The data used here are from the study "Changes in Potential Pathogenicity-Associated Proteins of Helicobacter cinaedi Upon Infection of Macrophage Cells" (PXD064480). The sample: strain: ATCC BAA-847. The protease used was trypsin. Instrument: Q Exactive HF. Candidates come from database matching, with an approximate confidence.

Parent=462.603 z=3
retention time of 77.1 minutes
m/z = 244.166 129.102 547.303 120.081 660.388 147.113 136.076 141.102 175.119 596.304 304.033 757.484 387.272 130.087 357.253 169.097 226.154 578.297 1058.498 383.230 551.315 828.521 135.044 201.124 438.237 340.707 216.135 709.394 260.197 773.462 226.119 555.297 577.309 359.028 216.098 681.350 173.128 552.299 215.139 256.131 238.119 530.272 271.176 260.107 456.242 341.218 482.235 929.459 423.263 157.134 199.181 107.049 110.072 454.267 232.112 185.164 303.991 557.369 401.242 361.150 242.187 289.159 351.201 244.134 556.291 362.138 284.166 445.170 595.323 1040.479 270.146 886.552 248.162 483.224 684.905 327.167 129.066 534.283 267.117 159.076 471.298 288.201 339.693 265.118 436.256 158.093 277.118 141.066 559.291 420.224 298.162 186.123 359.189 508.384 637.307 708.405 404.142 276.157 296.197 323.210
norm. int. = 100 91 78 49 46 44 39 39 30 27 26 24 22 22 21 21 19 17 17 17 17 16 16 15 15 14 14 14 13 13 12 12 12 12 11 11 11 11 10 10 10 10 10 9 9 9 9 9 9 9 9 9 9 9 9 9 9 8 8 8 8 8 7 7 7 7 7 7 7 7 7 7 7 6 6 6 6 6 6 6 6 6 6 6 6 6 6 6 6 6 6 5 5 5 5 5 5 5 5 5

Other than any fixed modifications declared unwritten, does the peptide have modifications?
Yes: carbamidomethylation on C8.

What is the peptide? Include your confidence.
QQDKLIIC[Carbamidomethyl]VIR
Posterior probability: 0.99
Competing matches: none

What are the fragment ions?
  158.093 y1-17
  175.119 y1
  271.176 y2-17
  288.201 y2
  298.162 b5-18^2+
  387.272 y3
  482.235 b4-18
  483.224 b4-17
  530.272 y4-17
  547.303 y4
  595.323 b5-18
  596.304 b5-17
  660.388 y5
  708.405 b6-18
  709.394 b6-17
  773.462 y6
  886.552 y7
Probably mixed in: LSKETFEEYLK, 3+, precursor 462.91. Ions: y1 147.113, b2 201.124, y2 260.197, y3 423.263, y4 552.299, y5 681.350, y7 929.459, y8 1058.498